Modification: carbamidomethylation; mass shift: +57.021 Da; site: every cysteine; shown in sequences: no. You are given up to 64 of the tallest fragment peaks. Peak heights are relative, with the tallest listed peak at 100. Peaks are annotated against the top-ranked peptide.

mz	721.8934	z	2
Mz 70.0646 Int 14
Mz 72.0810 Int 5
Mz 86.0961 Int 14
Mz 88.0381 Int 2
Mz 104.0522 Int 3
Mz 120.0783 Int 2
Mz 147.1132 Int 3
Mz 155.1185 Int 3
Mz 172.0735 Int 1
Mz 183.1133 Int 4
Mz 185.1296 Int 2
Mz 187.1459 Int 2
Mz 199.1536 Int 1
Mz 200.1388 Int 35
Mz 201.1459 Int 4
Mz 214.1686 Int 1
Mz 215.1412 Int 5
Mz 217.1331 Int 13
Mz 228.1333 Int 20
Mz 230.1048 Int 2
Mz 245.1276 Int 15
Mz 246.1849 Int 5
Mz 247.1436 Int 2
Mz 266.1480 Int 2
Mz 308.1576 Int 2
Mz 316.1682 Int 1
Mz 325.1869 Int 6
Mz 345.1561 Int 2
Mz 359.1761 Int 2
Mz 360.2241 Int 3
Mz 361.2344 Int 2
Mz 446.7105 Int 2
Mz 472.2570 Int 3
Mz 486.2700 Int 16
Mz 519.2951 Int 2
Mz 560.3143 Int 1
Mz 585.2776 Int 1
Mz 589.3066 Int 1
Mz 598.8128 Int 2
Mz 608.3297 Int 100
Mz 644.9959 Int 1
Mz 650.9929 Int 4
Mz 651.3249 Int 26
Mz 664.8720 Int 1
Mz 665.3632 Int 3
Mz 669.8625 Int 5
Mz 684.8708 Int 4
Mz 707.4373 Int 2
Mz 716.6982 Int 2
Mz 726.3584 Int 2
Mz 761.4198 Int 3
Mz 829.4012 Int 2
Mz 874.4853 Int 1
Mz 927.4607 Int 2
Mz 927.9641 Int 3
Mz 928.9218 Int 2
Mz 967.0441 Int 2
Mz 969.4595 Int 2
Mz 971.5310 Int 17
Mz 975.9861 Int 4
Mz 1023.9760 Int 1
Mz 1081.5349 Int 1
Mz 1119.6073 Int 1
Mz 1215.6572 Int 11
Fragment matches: 70.0646 imm P, 72.0810 imm V, 86.0961 imm L/I, 120.0783 imm F, 147.1132 y1, 200.1388 a2, 217.1331 int(PF-CO), 228.1333 b2, 245.1276 int(PF), 246.1849 y2, 308.1576 b3-NH3, 325.1869 b3, 472.2570 b4, 486.2700 y8++, 608.3297 y10++, 664.8720 y11++, 665.3632 b6-NH3, 726.3584 int(PLNCQL), 874.4853 y7, 971.5310 y8, 1215.6572 y10
Sequence: NLPFPLNCQLVK (very strong)
Mods: only the fixed ones
Formula: C66H107N17O17S
Share of listed intensity explained: 71%
Bond coverage: 7 of 11
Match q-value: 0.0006
Taxon: Equus caballus
Measured neutral mass: 1441.772 Da

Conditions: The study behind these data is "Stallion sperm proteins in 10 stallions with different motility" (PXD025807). organism=Equus caballus. Experimental condition: material: spermatozoa; method: reversed-phase UHPLC, positive ESI, Q-TOF, auto MS/MS, label-free. The proteins were cleaved with trypsin. Ions fragmented via CID.